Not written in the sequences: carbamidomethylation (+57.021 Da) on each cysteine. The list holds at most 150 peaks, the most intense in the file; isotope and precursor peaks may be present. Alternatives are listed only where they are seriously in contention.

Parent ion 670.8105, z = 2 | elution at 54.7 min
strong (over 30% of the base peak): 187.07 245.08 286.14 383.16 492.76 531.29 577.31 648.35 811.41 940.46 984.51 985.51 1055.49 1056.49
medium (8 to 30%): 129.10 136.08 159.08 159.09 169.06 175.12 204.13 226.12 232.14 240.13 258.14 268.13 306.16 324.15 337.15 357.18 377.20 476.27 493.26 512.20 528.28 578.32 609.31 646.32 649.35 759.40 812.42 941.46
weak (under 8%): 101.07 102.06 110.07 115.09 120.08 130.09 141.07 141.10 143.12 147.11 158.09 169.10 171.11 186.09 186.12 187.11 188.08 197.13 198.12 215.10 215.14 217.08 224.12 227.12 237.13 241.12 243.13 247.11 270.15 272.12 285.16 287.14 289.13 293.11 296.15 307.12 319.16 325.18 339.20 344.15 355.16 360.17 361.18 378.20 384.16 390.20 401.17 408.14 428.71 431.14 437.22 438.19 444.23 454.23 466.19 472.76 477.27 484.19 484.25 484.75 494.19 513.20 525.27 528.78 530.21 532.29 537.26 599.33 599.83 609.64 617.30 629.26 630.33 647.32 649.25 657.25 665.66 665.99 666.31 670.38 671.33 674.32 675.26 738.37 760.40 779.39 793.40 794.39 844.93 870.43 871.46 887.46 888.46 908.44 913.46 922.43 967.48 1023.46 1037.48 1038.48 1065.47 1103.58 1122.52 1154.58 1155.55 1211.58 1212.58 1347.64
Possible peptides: {"EGVDEYATVAMR": 0.99}
Elemental formula: C56H89N15O21S; Monoisotopic mass: 1339.6078 Da; Precursor mass error: -1.0 ppm; Backbone bonds with an ion: 11 of 11; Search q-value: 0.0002; Measured neutral mass: 1339.606 Da; Order not fixed by the main ion series: none
Fragment ions:
mz,ion
648.35,y6
1055.49,y9
811.41,y7
187.07,b2
286.14,b3
577.31,y5
1056.49,y9 M+1
940.46,y8
383.16,b4-H2O
245.08,int(DE)
377.20,y3
812.42,y7 M+1
268.13,b3-H2O
649.35,y6 M+1
512.20,b5-H2O
175.12,y1
476.27,y4
169.06,b2-H2O
941.46,y8 M+1
159.08,a2
136.08,Imm-Y
258.14,a3
578.32,y5 M+1
306.16,y2
401.17,b4
102.06,a1
215.10,int(VD)
408.14,int(DEY)
344.15,int(VDE)
287.14,b3 M+1
217.08,int(DE-CO)
378.20,y3 M+1
793.40,y7-H2O
171.11,int(VA)
384.16,b4-H2O M+1
530.21,b5
675.26,b6-H2O
158.09,y1-NH3
272.12,int(GVD)
143.12,int(VA-CO)
630.33,y6-H2O
513.20,b5-H2O M+1
293.11,int(EY)
360.17,y3-NH3
289.13,y2-NH3
187.11,int(VD-CO)
188.08,b2 M+1
1211.58,y11
477.27,y4 M+1
794.39,y7-NH3
Looks chimeric with: WHNVKPQVDEIEFADGK (3+), giving y1 147.11, y2 204.13, y3 319.16, b2 324.15, y4 390.20, b3 438.19, y5 537.26, y6 666.31, y8 908.44, y9 1023.46, y12 1347.64

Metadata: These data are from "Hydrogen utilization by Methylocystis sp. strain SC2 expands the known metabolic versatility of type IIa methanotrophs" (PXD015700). The sample was sourced from Methylocystis hydrogenophila. Conditions of this sample: strain: SC2; material: cells. For digestion, trypsin was used. Spectrometer: Q Exactive.